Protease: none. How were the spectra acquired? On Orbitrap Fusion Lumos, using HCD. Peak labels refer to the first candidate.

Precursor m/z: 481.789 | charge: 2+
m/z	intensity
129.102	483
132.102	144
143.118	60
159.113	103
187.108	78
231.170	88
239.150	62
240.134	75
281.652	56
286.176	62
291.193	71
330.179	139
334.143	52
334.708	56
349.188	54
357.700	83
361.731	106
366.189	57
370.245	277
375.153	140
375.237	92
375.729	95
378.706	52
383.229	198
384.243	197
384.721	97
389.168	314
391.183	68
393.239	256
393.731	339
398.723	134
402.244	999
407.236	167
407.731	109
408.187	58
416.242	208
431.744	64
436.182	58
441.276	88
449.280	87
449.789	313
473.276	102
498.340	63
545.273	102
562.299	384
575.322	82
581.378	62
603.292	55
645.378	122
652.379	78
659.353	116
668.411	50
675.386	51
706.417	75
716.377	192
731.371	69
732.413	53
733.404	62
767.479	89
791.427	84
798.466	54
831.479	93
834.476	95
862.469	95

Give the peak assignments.
132.102 [y1] | 231.170 [y2] | 706.417 [y6] | 834.476 [y7] | 498.340 [b4] | 645.378 [b5] | 732.413 [b6] | 831.479 [b7] | 416.242 [b7²⁺] | 239.150 [b2-H2O] | 240.134 [b2-NH3] | 581.378 [b5-CH4SO] | 668.411 [b6-CH4SO] | 357.700 [b6-H2O²⁺] | 767.479 [b7-CH4SO] | 407.236 [b7-H2O²⁺] | 407.731 [b7-NH3²⁺] | 449.789 [precursor-CH4SO²⁺] | 473.276 [precursor-NH3²⁺]

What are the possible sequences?
  KQKIM[Oxidation]SVI (high)

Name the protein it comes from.
Sarcoplasmic/endoplasmic reticulum calcium ATPase 2 (ATP2A2, P16615), residues 541 to 548.

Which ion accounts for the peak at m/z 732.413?
The ion b6 accounts for m/z 732.413: the first 6 residues (KQKIMS), charge 1+.

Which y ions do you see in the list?
y1, y2, y6 and y7.

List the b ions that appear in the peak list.
b4, b5, b6 and b7.